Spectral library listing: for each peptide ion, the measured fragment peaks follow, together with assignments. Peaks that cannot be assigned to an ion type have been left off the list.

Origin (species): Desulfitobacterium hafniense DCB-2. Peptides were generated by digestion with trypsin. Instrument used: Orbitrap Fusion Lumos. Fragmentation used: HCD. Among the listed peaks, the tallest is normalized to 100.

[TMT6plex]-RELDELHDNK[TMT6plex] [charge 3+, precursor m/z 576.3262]
(110.072 100) = Imm-H
(223.157 6) = int(LH-28)
(230.172 66) = whole tag
(251.152 9) = int(LH)
(253.095 23) = int(HD)
(258.163 6) = b2^2+
(366.180 5) = int(LHD)
(371.709 63) = y4^2+
(372.219 58) = b4^2+
(376.279 42) = y1
(386.274 6) = b1
(428.251 5) = y5^2+
(436.741 40) = b5^2+
(473.296 11) = y2-17
(490.322 76) = y2
(493.280 10) = b6^2+
(498.292 5) = b2-17
(515.318 4) = b2
(561.815 12) = b7^2+
(562.315 13) = b7^2+ 13C
(570.327 6) = parent-18^3+
(570.653 7) = parent-17^3+
(605.350 98) = y3
(610.811 7) = b8-17^2+
(611.375 5) = b3-17
(619.327 23) = b8^2+
(619.828 35) = b8^2+ 13C
(726.404 24) = b4-17
(742.411 26) = y4
(743.429 63) = b4
(844.477 10) = a5
(855.447 24) = b5-17
(872.473 48) = b5
(957.565 19) = a6
(966.526 5) = y6-18
(968.529 7) = b6-17
(984.537 6) = y6
(985.554 20) = b6
Assignment confidence: 0.99

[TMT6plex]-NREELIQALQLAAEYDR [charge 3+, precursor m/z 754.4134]
(101.072 15) = Imm-Q
(136.077 17) = Imm-Y
(143.083 7) = int(AA)
(157.135 9) = int(AL-28)
(158.094 12) = y1-17
(175.120 79) = y1
(185.130 9) = int(AL)
(201.089 8) = int(AE)
(230.172 24) = whole tag
(242.152 17) = b2-17^2+
(272.126 9) = int(AAE)
(273.121 14) = y2-17
(313.189 18) = int(IQA)
(379.707 62) = b4^2+
(436.186 13) = y3-17
(436.249 28) = b5^2+
(453.213 23) = y3
(492.792 27) = b6^2+
(556.821 100) = b7^2+
(582.255 9) = y4
(592.340 56) = b8^2+
(612.334 7) = b3-17
(648.882 18) = b9^2+
(649.384 20) = b9^2+ 13C
(653.293 27) = y5
(712.911 30) = b10^2+
(724.331 60) = y6
(741.378 32) = b4-17
(758.405 21) = b4
(837.415 49) = y7
(843.492 8) = a5
(854.463 33) = b5-17
(871.490 25) = b5
(948.449 25) = y8-17
(956.579 20) = a6
(965.474 35) = y8
(967.547 15) = b6-17
(984.574 27) = b6
(1078.559 26) = y9
(1084.637 8) = a7
(1112.632 17) = b7
(1149.596 20) = y10
(1155.674 22) = a8
(1183.670 20) = b8
(1260.628 8) = y11-17
(1268.758 16) = a9
(1277.653 11) = y11
(1296.753 10) = b9
Assignment confidence: 0.99

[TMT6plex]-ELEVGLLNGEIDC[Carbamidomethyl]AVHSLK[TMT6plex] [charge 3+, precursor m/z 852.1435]
(110.072 28) = Imm-H
(230.172 50) = whole tag
(301.117 10) = int(NGE)
(357.232 15) = y4^2+
(359.216 19) = b1
(376.279 45) = y1
(472.301 15) = b2
(489.365 30) = y2
(576.397 85) = y3
(601.345 53) = b3
(700.414 33) = b4
(713.457 70) = y4
(757.435 95) = b5
(812.526 17) = y5
(842.525 16) = a6
(870.521 100) = b6
(983.605 46) = b7
(1097.651 18) = b8
(1158.622 18) = y8
(1283.712 24) = b10
Assignment confidence: 0.99

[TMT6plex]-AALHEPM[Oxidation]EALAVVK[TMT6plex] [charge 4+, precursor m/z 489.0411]
(102.056 2) = Imm-E
(110.072 7) = Imm-H
(143.119 6) = int(AV-28)
(171.115 2) = int(AV)
(230.173 14) = whole tag
(238.179 2) = y2^2+
(245.098 16) = int(PM[Oxidation])
(277.088 3) = int(M[Oxidation]E)
(301.211 4) = b1
(311.701 11) = b4^2+
(330.115 2) = int(M[Oxidation]EA-18)
(348.126 4) = int(M[Oxidation]EA)
(356.131 3) = int(EPM[Oxidation]-18)
(359.253 2) = y1-17
(367.218 2) = b5-18^2+
(372.249 12) = b2
(374.142 21) = int(EPM[Oxidation])
(376.223 21) = b5^2+
(376.280 99) = y1
(424.750 28) = b6^2+
(445.180 23) = int(PM[Oxidation]EA)
(457.339 4) = a3
(475.350 100) = y2
(485.335 30) = b3
(498.269 30) = b7^2+
(553.786 2) = b8-18^2+
(558.266 3) = int(PM[Oxidation]EAL)
(562.791 59) = b8^2+
(574.420 19) = y3
(589.305 4) = b9-18^2+
(594.400 7) = a4
(598.310 63) = b9^2+
(622.395 27) = b4
(645.458 10) = y4
(654.853 12) = b10^2+
(690.371 3) = b11^2+
(723.444 10) = a5
(751.439 67) = b5
Assignment confidence: 0.99

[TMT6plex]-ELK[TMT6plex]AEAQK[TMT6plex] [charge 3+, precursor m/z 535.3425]
(230.172 100) = whole tag
(331.221 12) = a1
(359.216 19) = b1
(376.279 37) = y1
(415.285 9) = b3^2+
(472.301 9) = b2
(504.339 11) = y2
(515.326 17) = b5^2+
(550.844 9) = b6^2+
(575.377 21) = y3
(614.875 7) = b7^2+
(615.374 7) = b7^2+ 13C
(623.405 13) = y7^2+
(623.908 14) = y7^2+ 13C
(704.419 13) = y4
(775.458 20) = y5
Assignment confidence: 0.99